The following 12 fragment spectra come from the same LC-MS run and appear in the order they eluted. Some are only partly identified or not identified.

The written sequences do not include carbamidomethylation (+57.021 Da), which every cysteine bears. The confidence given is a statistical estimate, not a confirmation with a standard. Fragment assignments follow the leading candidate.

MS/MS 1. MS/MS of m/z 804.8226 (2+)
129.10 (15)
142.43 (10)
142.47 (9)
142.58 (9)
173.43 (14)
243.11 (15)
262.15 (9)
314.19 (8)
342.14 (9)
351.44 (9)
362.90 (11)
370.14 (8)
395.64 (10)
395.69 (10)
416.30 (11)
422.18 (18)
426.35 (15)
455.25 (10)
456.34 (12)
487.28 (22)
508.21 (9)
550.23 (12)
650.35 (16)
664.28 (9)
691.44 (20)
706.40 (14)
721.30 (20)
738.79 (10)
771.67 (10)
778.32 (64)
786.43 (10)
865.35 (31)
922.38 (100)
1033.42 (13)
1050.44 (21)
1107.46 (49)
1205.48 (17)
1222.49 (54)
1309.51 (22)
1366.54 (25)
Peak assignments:
262.15 y(2)
422.18 y(3)
550.23 y(4)
664.28 y(5)
721.30 y(6)
778.32 y(7)
865.35 y(8)
922.38 y(9)
1050.44 y(10)
1107.46 y(11)
1222.49 y(12)
1309.51 y(13)
1366.54 y(14)
243.11 b(3)
1033.42 y(10)-NH3
738.79 y(15)-H2O 2+
370.14 b(5)-NH3
Ranked matches:
1) GGQGSN(deam)GQGSGGNQCSR	secure
Molecular formula: C57H93N25O28S | Backbone bonds with an ion: 13 of 16 | Protein's organism: Homo sapiens

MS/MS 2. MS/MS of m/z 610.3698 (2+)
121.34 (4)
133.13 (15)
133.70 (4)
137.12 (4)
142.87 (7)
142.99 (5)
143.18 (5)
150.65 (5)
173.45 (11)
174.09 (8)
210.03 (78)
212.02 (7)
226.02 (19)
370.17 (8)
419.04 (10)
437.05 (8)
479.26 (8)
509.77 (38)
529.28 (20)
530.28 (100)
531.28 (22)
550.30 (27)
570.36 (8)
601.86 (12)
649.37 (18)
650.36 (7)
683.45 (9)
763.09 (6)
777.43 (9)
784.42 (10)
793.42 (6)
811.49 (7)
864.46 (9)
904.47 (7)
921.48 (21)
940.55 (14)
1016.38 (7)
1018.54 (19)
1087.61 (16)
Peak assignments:
570.36 y(4)
683.45 y(5)
811.49 y(6)
940.55 y(7)
1087.61 y(8)
601.86 parent-NH3 2+
Ranked matches:
1) K(+4)FEQLK(+4)QER(+6)	probable
Molecular formula: C47[13C]6H80[2H]8N16O16 | Backbone bonds with an ion: 5 of 8 | Protein's organism: Homo sapiens

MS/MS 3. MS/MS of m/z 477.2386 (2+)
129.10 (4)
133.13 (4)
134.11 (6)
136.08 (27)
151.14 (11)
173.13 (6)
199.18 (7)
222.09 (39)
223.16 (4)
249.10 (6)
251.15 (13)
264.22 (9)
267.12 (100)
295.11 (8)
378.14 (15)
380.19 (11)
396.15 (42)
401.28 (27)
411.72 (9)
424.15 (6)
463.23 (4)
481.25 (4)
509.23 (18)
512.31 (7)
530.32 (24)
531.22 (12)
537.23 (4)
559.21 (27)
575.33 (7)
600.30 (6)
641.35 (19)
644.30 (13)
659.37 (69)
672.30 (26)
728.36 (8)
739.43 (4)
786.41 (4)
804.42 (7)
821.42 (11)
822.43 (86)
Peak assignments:
151.14 y(1)
264.22 y(2)
401.28 y(3)
530.32 y(4)
659.37 y(5)
822.43 y(6)
411.72 y(6) 2+
295.11 b(2)
424.15 b(3)
133.13 y(1)-H2O
134.11 y(1)-NH3
512.31 y(4)-H2O
641.35 y(5)-H2O
804.42 y(6)-H2O
267.12 a(2)
223.16 int(HL-CO)
251.15 int(HL)
378.14 int(EEH-H2O)
380.19 int(EHL)
396.15 int(EEH)
509.23 int(EEHL)
559.21 int(YEEH)
136.08 Imm-Y
Ranked matches:
1) MYEEHLK(+4)	secure
Molecular formula: C42H60[2H]4N10O13S | Backbone bonds with an ion: 6 of 6 | Protein's organism: Homo sapiens

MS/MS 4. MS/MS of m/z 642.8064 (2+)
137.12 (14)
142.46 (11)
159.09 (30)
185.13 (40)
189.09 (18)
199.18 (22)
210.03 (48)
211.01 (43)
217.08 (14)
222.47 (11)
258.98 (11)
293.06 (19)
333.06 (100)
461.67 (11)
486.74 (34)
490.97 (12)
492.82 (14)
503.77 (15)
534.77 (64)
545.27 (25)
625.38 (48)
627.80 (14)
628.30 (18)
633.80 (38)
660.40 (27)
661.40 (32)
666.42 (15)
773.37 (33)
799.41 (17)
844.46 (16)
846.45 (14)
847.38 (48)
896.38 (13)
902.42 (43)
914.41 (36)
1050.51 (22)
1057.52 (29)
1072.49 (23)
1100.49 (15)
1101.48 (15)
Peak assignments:
185.13 y(1)
545.27 y(4)
773.37 y(6)
902.42 y(7)
534.77 y(8) 2+
217.08 b(2)
914.41 b(8)
1100.49 b(9)
1050.51 y(8)-H2O
896.38 b(8)-H2O
189.09 a(2)
1072.49 a(9)
633.80 parent-H2O 2+
159.09 Imm-W
Ranked matches:
1) SER(+10)EEVSSWR(+10)	secure
Molecular formula: C40[13C]12H81N9[15N]8O20 | Backbone bonds with an ion: 6 of 9 | Protein's organism: Homo sapiens

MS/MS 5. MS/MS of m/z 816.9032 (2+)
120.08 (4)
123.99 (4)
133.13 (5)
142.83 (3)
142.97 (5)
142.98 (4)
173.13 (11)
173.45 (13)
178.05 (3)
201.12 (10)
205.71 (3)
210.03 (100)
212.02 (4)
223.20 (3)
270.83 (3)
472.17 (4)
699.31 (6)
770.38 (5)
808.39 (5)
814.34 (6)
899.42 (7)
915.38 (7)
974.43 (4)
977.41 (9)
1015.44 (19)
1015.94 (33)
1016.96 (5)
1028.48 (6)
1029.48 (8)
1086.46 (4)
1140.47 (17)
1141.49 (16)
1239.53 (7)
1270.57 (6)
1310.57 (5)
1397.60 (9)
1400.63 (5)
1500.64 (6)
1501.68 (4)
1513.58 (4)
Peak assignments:
770.38 y(6)
899.42 y(7)
1028.48 y(8)
1270.57 y(10)
808.39 parent-NH3 2+
120.08 Imm-F
Ranked matches:
1) K(+4)TEELEEESFPER(+6)	favoured

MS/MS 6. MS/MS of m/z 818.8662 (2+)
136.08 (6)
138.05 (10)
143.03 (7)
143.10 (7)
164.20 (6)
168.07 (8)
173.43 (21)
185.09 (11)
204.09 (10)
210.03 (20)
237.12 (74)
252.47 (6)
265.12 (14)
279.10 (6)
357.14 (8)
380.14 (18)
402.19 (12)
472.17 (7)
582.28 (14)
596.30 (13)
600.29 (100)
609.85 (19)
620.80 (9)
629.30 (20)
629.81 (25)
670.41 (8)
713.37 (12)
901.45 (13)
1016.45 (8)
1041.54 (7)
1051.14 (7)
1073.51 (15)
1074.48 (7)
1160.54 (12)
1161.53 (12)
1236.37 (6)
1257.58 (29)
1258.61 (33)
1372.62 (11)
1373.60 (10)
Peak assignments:
402.19 y(3)
600.29 y(5)
713.37 y(6)
901.45 y(8)
1073.51 y(10)
1160.54 y(11)
1257.58 y(12)
629.30 y(12) 2+
1372.62 y(13)
265.12 b(2)
380.14 b(3)
582.28 y(5)-H2O
237.12 a(2)
185.09 int(PS)
279.10 int(YD)
357.14 int(DPSG)
136.08 Imm-Y
Ranked matches:
1) TYDPSGDSTLPTCSK(+8)	secure
Molecular formula: C61[13C]6H105N15[15N]2O28S | Backbone bonds with an ion: 8 of 14 | Protein's organism: Homo sapiens

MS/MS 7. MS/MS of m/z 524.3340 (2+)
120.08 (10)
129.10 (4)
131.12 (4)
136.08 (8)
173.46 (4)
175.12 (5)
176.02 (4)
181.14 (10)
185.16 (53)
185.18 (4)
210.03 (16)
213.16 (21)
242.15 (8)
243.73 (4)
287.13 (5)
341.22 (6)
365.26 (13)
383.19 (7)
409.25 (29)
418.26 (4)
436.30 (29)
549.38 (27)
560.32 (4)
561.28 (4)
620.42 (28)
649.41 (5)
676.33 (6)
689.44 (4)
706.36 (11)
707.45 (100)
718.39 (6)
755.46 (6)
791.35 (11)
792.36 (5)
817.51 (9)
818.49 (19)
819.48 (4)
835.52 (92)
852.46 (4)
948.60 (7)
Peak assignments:
181.14 y(1)
365.26 y(3)
436.30 y(4)
549.38 y(5)
620.42 y(6)
707.45 y(7)
835.52 y(8)
418.26 y(8) 2+
948.60 y(9)
213.16 b(2)
341.22 b(3)
689.44 y(7)-H2O
817.51 y(8)-H2O
818.49 y(8)-NH3
409.25 y(8)-H2O 2+
185.16 a(2)
242.15 int(LQ)
Ranked matches:
1) VLQSALAAIR(+6)	secure
Molecular formula: C40[13C]6H84N14O13 | Backbone bonds with an ion: 8 of 9 | Protein's organism: Homo sapiens

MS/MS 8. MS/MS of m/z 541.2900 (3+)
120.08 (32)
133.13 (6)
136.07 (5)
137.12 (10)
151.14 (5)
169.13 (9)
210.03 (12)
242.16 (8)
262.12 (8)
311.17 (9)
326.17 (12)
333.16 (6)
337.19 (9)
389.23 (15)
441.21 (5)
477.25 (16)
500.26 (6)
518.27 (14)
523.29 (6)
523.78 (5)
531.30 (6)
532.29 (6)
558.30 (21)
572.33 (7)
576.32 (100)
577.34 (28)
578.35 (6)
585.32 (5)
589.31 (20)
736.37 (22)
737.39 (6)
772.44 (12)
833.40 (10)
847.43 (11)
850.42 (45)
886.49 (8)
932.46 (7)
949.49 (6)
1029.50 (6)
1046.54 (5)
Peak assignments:
242.16 y(2)
389.23 y(3)
518.27 y(4)
589.31 y(5)
736.37 y(6)
850.42 y(7)
949.49 y(8)
1046.54 y(9)
523.78 y(9) 2+
477.25 b(4)
576.32 b(5)
337.19 b(6) 2+
772.44 b(7)
886.49 b(8)
137.12 y(1)-H2O
500.26 y(4)-H2O
833.40 y(7)-NH3
932.46 y(8)-NH3
1029.50 y(9)-NH3
262.12 int(NF)
311.17 int(PVN)
326.17 int(PEV)
333.16 int(NFA)
120.08 Imm-F
Ranked matches:
1) K(+8)NPEVPVNFAEFSK(+8)	secure
Molecular formula: C62[13C]12H112N14[15N]4O22 | Backbone bonds with an ion: 9 of 13 | Protein's organism: Homo sapiens

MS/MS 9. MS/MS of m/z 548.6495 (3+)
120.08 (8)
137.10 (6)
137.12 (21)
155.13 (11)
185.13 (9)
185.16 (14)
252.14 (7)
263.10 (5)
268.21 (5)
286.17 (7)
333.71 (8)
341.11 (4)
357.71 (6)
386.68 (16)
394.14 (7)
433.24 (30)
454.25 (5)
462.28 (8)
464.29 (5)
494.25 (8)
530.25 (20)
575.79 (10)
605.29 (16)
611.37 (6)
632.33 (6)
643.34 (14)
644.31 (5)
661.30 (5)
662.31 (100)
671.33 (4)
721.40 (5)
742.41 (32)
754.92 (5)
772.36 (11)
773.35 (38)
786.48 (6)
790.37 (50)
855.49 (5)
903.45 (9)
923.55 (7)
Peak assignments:
155.13 y(1)
268.21 y(2)
786.48 y(6)
923.55 y(7)
462.28 y(7) 2+
721.40 b(7)
494.25 b(9) 2+
575.79 b(10) 2+
632.33 b(11) 2+
137.12 y(1)-H2O
Ranked matches:
1) K(+8)ADVDAIHEYLLLK(+8)	probable
Molecular formula: C63[13C]12H122N14[15N]4O22 | Backbone bonds with an ion: 7 of 13 | Protein's organism: Homo sapiens

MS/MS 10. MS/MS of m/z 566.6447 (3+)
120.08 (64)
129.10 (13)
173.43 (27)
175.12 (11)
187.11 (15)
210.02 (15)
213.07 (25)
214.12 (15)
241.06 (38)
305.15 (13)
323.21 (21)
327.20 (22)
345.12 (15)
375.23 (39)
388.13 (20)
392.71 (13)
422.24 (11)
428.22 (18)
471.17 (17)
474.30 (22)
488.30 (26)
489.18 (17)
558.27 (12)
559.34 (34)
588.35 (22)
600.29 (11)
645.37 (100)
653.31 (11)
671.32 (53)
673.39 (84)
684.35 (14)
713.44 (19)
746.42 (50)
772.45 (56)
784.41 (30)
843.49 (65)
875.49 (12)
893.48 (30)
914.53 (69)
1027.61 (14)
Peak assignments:
488.30 y(4)
559.34 y(5)
673.39 y(6)
772.45 y(7)
843.49 y(8)
422.24 y(8) 2+
914.53 y(9)
1027.61 y(10)
345.12 b(3)
600.29 b(6)
671.32 b(7)
784.41 b(8)
653.31 b(7)-H2O
214.12 int(VN)
327.20 int(IAAA)
Ranked matches:
1) CPSIAAAIAAVNALHGR(+6)	secure
Molecular formula: C66[13C]6H122N24O21S | Backbone bonds with an ion: 9 of 16 | Protein's organism: Homo sapiens

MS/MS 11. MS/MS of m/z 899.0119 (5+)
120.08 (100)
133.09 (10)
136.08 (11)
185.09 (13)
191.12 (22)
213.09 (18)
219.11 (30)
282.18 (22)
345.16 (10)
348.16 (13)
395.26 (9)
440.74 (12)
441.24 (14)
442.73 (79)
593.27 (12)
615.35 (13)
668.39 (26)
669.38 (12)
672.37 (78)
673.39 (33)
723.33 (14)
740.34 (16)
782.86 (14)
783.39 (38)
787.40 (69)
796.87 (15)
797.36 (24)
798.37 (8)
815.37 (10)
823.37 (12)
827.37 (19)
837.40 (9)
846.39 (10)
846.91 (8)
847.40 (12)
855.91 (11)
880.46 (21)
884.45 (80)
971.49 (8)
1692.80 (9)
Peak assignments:
798.37 y(14) 2+
1692.80 y(15)
846.91 y(15) 2+
219.11 b(2)
348.16 b(3)
723.33 b(13) 2+
796.87 b(14) 2+
846.39 b(15) 2+
837.40 b(15)-H2O 2+
191.12 a(2)
120.08 Imm-F
136.08 Imm-Y
Ranked matches:
1) FAESTEISELSHNFVM(ox)VNLEDEEEPKDEDFSPDGGYIPR via the M+3 peak	uncertain

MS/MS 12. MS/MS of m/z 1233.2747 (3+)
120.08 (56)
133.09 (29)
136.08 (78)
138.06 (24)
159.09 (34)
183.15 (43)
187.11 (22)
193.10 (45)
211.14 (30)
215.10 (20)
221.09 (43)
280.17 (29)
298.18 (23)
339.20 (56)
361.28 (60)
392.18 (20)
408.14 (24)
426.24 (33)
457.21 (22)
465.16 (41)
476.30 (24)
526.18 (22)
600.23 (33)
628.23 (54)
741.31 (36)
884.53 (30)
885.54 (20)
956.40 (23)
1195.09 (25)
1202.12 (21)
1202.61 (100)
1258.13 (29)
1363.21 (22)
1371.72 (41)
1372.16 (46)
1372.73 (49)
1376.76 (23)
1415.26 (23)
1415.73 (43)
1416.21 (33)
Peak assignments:
361.28 y(3)
476.30 y(4)
884.53 y(7)
1376.76 y(11)
1202.61 y(20) 2+
1371.72 y(23) 2+
221.09 b(2)
465.16 b(4)
628.23 b(5)
741.31 b(6)
956.40 b(8)
1258.13 y(21)-NH3 2+
1363.21 y(23)-NH3 2+
193.10 a(2)
600.23 a(5)
183.15 int(PL-CO)
211.14 int(PL)
280.17 int(SPL-H2O)
298.18 int(SPL)
339.20 int(PLQ)
392.18 int(DYL)
408.14 int(YED)
426.24 int(LQSP)
457.21 int(PLMD)
120.08 Imm-F
136.08 Imm-Y
Ranked matches:
1) GYEDYLQSPLQPLMDNLESQTYEVFEK(+4)DPIK(+4)	probable
Molecular formula: C166H241[2H]8N37O56S | Backbone bonds with an ion: 10 of 30 | Protein's organism: Homo sapiens

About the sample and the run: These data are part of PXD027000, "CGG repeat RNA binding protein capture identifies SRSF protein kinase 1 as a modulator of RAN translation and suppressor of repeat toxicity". Material from Homo sapiens was analysed. Experimental condition: strain: HEK293T; material: cells; extract: FLAG pull-down of PP7-tagged RNA. The digesting enzyme was trypsin. Spectra were acquired by HCD fragmentation; the instrument was Orbitrap Fusion.